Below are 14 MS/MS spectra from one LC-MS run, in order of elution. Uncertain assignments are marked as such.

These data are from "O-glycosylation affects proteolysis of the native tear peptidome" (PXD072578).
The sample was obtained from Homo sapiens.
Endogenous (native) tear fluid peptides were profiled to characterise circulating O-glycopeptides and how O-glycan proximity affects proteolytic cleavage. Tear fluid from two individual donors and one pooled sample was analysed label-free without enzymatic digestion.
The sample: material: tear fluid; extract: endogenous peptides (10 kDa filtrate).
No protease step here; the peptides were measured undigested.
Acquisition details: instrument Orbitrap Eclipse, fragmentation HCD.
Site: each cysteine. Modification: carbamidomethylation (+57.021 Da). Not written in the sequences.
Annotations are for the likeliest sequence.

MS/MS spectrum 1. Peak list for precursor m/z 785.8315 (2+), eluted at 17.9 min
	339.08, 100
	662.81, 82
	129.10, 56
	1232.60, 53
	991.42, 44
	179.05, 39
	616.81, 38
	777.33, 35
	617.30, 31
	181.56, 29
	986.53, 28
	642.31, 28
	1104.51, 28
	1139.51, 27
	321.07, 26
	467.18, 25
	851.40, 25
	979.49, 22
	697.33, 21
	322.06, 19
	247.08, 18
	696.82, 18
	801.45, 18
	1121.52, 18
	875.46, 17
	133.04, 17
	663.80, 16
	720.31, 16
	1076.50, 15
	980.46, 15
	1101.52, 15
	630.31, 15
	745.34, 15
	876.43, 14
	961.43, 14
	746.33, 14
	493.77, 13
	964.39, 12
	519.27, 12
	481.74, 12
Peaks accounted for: 179.05 y1; 339.08 y2; 467.18 y3; 851.40 y6; 979.49 y7; 1139.51 y8; 662.81 y10^2; 720.31 y11^2; 247.08 b2; 991.42 b8; 1104.51 b9; 1232.60 b10; 616.81 b10^2; 696.82 b11^2; 321.07 y2-H2O; 481.74 y7-NH3^2; 1121.52 y8-H2O; 777.33 precursor-NH3^2; 133.04 imm. C(cam); 697.33 b11^2 M+1
Peptide candidates:
1. MDGQCKRDLKCC (confident)
Molecular formula: C59H103N21O21S4
Matched intensity: 63%

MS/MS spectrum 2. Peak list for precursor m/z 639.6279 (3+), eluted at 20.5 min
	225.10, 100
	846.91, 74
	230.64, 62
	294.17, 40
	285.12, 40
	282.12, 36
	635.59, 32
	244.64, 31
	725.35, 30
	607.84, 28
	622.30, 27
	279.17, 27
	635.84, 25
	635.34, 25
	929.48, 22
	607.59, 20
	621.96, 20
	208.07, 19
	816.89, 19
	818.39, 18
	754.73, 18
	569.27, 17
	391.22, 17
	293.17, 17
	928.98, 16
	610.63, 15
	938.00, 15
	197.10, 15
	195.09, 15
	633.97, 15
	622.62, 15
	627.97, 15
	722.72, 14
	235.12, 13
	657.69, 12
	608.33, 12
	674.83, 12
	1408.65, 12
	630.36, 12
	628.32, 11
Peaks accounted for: 285.12 y2; 674.83 y13^2; 725.35 y14^2; 818.39 y15^2; 846.91 y16^2; 610.63 y17^3; 225.10 b2; 282.12 b3; 816.89 b16^2; 197.10 a2
Peptide candidates:
1. SHGWTGPSTGVRQGSHHE (probable)
Molecular formula: C80H117N29O27
Matched intensity: 37%

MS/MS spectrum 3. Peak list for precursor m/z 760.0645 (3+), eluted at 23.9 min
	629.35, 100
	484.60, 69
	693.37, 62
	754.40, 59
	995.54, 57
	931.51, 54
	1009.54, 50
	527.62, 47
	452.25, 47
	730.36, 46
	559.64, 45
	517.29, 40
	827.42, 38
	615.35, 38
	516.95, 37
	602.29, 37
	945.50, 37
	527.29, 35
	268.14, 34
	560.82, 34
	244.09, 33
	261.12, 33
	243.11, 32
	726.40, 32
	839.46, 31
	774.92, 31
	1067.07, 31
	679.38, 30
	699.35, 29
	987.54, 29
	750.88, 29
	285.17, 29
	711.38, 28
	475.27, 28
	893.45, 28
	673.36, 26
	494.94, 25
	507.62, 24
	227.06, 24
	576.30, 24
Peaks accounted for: 261.12 y2; 602.29 y5; 699.35 y6; 893.45 y8; 285.17 b2; 693.37 b12^2; 1009.54 b18^2; 243.11 y2-H2O; 244.09 y2-NH3; 750.88 y13-NH3^2; 1067.07 y19-NH3^2; 268.14 b2-NH3; 754.40 precursor-NH3^3
Peptide candidates:
1. QRPPKPGGHHRHPPPPPFQN (probable)
2. RPPKPGGHHRHPPPPPFQNQ (unlikely)
More than one peptide fits the precursor and some of the fragments.
Molecular formula: C103H152N36O24
Matched intensity: 32%

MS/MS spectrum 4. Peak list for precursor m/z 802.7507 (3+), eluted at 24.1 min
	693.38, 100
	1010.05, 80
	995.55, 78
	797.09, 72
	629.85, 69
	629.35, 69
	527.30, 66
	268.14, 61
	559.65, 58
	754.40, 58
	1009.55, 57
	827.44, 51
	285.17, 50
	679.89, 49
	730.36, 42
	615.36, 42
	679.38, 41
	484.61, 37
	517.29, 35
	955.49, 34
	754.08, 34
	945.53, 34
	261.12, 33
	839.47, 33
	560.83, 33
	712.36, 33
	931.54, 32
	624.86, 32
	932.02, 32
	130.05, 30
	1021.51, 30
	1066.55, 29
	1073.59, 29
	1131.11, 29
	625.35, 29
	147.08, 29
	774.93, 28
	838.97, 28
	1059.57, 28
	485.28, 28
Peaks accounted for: 147.08 y1; 261.12 y2; 730.36 y6; 1021.51 y9; 285.17 b2; 624.86 b11^2; 693.38 b12^2; 838.97 b15^2; 1009.55 b18^2; 1073.59 b19^2; 130.05 y1-NH3; 1131.11 y20-NH3^2; 268.14 b2-NH3; 797.09 precursor-NH3^3; 839.47 b15^2 M+1; 1010.05 b18^2 M+1
Peptide candidates:
1. QRPPKPGGHHRHPPPPPFQNQ (probable)
Molecular formula: C108H160N38O26
Matched intensity: 42%

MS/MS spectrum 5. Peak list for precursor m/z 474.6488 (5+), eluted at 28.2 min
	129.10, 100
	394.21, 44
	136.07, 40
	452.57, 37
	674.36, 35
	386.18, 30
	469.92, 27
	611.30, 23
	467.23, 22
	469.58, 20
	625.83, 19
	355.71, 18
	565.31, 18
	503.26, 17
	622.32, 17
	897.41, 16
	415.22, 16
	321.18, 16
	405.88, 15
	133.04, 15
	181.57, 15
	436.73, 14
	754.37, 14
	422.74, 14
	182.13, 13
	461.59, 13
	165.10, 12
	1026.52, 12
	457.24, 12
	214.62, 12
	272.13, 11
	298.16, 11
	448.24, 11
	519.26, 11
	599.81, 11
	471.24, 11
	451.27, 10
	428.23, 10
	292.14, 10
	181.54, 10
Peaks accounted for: 451.27 y3; 611.30 y4; 897.41 y7; 625.83 y10^2; 674.36 y11^2; 754.37 y12^2; 503.26 y12^3; 457.24 y20^5; 422.74 b9-H2O^2; 599.81 b12-H2O^2; 471.24 precursor-NH3^5; 133.04 imm. C(cam); 136.07 imm. Y
Peptide candidates:
1. SGKSFKAGVCPPKKSAQCLRY (probable)
Molecular formula: C103H169N31O29S2
Matched intensity: 30%

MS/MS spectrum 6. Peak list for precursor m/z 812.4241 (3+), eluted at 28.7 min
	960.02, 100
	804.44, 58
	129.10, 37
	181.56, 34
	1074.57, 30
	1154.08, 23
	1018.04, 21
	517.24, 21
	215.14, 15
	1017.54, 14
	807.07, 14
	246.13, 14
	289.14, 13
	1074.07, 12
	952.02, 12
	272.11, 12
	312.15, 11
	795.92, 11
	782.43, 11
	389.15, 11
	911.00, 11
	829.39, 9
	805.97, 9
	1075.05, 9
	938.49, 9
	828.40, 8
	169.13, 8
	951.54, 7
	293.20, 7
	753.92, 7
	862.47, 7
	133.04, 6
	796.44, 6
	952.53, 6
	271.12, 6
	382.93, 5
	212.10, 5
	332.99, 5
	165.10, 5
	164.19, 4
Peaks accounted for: 215.14 y2; 753.92 y13^2; 804.44 y14^2; 960.02 y17^2; 1017.54 y18^2; 1074.07 y19^2; 1154.08 y20^2; 289.14 b2; 517.24 b4; 828.40 b7; 938.49 b16^2; 795.92 y14-NH3^2; 271.12 b2-H2O; 272.11 b2-NH3; 212.10 internal PN; 312.15 internal DPV; 389.15 internal CLD; 133.04 imm. C(cam); 1018.04 y18^2 M+1; 1074.57 y19^2 M+1
Peptide candidates:
1. KCLDPVDTPNPTRRKPGKCPV (probable)
Molecular formula: C103H175N33O31S2
Matched intensity: 64%

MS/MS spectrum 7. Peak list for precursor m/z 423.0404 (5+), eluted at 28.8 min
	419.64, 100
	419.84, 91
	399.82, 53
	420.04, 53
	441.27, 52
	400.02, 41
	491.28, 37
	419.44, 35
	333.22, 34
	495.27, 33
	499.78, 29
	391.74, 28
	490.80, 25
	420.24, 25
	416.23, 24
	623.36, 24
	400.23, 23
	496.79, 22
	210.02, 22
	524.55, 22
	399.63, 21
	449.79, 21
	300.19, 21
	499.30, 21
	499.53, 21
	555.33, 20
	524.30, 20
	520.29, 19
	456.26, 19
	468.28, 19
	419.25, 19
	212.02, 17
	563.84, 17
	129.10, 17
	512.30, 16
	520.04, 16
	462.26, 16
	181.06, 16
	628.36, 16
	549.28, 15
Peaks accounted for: 449.79 y8^2; 300.19 y8^3; 333.22 y9^3; 563.84 y10^2; 628.36 y11^2; 419.25 y11^3; 462.26 y12^3; 512.30 b4; 441.27 y8-NH3^2; 490.80 y9-NH3^2; 555.33 y10-NH3^2; 495.27 b4-NH3; 623.36 b5-NH3; 419.44 precursor-H2O^5; 419.64 precursor-NH3^5; 419.84 precursor-NH3^5 M+1; 420.04 precursor-NH3^5 M+2; 420.24 precursor-NH3^5 M+3
Peptide candidates:
1. QNLRKSEEEVAARRARVV (probable)
Molecular formula: C87H155N33O28
Matched intensity: 54%

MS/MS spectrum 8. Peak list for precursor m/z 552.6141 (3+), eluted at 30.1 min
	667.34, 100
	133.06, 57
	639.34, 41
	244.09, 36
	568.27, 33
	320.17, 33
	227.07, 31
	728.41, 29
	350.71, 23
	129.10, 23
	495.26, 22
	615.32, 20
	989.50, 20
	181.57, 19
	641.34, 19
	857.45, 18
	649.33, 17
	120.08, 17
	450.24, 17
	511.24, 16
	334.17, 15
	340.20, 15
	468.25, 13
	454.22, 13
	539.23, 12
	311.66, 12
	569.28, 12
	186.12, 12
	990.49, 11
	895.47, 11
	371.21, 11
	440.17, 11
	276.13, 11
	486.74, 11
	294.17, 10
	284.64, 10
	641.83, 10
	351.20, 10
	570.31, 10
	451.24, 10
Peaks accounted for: 133.06 y1; 989.50 y9; 495.26 y9^2; 186.12 b2; 454.22 b4; 511.24 b5; 568.27 b6; 284.64 b6^2; 667.34 b7; 334.17 b7^2; 641.34 b13^2; 244.09 y2-H2O; 486.74 y9-NH3^2; 649.33 b7-H2O; 639.34 a7; 340.20 internal PGGK; 371.21 internal GGKQ; 615.32 internal PGGKQF; 120.08 imm. F
Peptide candidates:
1. KGMHGGVPGGKQFIEN (probable)
Molecular formula: C72H114N22O21S
Matched intensity: 59%

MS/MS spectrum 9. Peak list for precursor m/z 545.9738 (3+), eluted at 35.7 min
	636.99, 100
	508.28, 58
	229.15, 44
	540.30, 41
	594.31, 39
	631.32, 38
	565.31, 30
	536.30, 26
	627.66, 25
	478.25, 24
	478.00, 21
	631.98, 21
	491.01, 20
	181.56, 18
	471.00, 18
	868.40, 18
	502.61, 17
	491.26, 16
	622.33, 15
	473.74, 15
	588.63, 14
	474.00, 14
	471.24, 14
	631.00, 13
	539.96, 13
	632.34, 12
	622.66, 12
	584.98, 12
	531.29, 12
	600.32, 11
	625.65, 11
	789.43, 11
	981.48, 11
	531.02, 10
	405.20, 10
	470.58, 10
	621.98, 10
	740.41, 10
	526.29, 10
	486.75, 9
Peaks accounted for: 508.28 y4; 565.31 y5; 868.40 y8; 981.48 y9; 740.41 y13^2; 536.30 b9^2; 491.26 y4-NH3; 539.96 precursor-H2O^3; 540.30 precursor-NH3^3
Peptide candidates:
1. RTLKRLGMDGYRGI (probable)
Molecular formula: C70H122N24O19S
Matched intensity: 27%

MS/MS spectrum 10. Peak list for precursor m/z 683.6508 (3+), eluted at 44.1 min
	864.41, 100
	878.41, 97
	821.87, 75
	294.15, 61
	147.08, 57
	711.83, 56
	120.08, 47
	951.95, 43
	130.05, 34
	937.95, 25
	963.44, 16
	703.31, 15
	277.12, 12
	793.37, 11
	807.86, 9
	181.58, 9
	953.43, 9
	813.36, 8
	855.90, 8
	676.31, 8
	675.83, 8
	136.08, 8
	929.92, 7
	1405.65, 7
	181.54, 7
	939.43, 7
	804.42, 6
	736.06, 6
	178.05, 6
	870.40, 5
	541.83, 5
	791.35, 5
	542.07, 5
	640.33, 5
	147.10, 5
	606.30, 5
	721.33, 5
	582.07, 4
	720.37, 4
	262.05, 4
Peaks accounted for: 147.08 y1; 294.15 y2; 606.30 b5; 963.44 b9; 711.83 b13^2; 793.37 b14^2; 821.87 b15^2; 878.41 b16^2; 951.95 b17^2; 130.05 y1-NH3; 277.12 y2-NH3; 703.31 b6-NH3; 813.36 b15-NH3^2; 120.08 imm. F; 136.08 imm. Y
Peptide candidates:
1. RATNYNAGDRSTDYGIFQ (probable)
Molecular formula: C87H129N27O31
Matched intensity: 67%

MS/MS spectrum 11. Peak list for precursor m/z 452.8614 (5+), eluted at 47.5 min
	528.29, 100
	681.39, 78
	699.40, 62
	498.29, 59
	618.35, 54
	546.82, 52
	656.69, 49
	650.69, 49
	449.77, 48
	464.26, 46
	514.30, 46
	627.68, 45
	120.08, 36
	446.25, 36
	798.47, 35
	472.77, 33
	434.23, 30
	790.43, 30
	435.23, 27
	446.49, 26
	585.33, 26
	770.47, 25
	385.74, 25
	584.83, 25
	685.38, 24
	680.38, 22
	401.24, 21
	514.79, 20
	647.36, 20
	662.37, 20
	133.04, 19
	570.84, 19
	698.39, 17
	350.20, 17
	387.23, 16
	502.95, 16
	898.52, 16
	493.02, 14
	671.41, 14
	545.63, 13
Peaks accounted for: 401.24 y6^2; 898.52 y7; 449.77 y7^2; 498.29 y8^2; 546.82 y9^2; 387.23 b6^2; 464.26 b8^2; 528.29 b9^2; 584.83 b10^2
Peptide candidates:
1. SRRPYLPGQLPPPPLYRPR (probable)
Molecular formula: C105H166N32O24
Matched intensity: 29%

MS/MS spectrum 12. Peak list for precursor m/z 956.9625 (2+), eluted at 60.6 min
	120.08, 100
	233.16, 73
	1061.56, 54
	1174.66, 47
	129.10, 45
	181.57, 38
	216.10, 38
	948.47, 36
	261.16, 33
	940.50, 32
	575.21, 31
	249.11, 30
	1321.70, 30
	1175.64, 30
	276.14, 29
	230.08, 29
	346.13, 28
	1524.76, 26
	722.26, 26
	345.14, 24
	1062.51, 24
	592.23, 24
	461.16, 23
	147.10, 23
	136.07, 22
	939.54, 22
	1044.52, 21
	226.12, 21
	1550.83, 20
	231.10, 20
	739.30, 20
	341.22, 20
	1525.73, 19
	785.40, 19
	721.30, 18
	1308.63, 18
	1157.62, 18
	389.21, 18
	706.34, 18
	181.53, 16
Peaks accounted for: 249.11 y2; 739.30 y6; 1308.63 y11; 261.16 b2; 389.21 b3; 706.34 b6; 948.47 b8; 1061.56 b9; 1174.66 b10; 1321.70 b11; 231.10 y2-H2O; 345.14 y3-H2O; 346.13 y3-NH3; 461.16 y4-NH3; 722.26 y6-NH3; 1044.52 b9-NH3; 1157.62 b10-NH3; 233.16 a2; 216.10 internal QS; 230.08 internal ND; 341.22 internal NLL; 120.08 imm. F
Peptide candidates:
1. LFQSETKNLLFNDNTE (confident)
Molecular formula: C84H129N21O30
Matched intensity: 61%

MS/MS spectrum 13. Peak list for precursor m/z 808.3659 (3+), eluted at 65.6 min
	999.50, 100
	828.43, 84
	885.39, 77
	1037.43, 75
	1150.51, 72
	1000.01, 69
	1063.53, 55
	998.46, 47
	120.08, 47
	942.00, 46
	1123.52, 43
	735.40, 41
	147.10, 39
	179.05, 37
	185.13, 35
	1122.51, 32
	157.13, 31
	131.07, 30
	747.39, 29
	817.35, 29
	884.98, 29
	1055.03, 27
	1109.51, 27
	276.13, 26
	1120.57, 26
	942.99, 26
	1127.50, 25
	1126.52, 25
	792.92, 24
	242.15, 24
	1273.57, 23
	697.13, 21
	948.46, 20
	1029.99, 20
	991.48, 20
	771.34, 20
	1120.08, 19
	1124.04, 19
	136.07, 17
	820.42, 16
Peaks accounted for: 179.05 y1; 771.34 y5; 998.46 y7; 1126.52 y8; 1273.57 y9; 817.35 b8; 1037.43 b10; 1150.51 b11; 948.46 b17^2; 1029.99 b18^2; 120.08 imm. F; 136.07 imm. Y
Peptide candidates:
1. NAGDRSTDYGIFQINSRYWC (probable)
Molecular formula: C105H151N31O34S
Matched intensity: 29%

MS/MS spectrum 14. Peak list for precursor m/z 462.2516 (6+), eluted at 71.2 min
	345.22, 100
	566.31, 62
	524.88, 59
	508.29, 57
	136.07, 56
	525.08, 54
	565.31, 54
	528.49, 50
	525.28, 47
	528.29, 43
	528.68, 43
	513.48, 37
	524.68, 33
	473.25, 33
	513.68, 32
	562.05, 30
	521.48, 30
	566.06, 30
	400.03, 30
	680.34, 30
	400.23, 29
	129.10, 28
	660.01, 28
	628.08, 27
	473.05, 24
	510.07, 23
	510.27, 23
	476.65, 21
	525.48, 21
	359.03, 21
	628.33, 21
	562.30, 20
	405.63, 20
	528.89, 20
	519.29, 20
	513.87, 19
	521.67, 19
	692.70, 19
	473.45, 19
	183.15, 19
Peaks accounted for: 345.22 y3; 508.29 y4; 565.31 y5; 680.34 y6; 136.07 imm. Y
Peptide candidates:
1. KVFERCELARTLKRLGMDGYRGI (possible)